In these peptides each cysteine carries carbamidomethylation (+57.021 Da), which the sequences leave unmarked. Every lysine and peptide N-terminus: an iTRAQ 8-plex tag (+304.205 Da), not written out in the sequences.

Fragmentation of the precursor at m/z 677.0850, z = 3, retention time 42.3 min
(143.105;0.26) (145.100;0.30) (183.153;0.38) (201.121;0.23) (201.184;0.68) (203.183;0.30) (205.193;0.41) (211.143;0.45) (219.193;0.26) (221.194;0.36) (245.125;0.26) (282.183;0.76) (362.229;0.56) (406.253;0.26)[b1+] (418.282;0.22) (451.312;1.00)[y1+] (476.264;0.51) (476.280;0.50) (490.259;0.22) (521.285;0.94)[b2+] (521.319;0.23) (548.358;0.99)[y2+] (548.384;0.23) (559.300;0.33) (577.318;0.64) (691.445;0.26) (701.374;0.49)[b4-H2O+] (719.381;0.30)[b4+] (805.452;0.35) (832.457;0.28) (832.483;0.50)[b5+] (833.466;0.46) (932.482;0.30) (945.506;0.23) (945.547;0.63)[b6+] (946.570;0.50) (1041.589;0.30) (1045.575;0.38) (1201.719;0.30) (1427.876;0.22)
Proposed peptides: {"TDPTLIPLALAAPK": 0.90}
Modified residues: only the fixed ones
Chemical formula: C80[13C]14H161N21[15N]2O25
Error: -5.5 ppm
Source protein: Nascent polypeptide-associated complex subunit alpha, muscle-specific form-like (NUP214, A0ABI7X7G9)
Protein positions: 616-629
Species: Felis catus

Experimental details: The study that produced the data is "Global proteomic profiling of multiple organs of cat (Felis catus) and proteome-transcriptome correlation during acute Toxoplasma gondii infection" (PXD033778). The origin of the sample is Felis catus. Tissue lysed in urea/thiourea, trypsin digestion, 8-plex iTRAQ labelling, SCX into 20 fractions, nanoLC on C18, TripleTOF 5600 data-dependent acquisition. Sample conditions: time: 7 days post-infection. Proteins were cut into peptides with trypsin. Source instrument: TripleTOF 5600.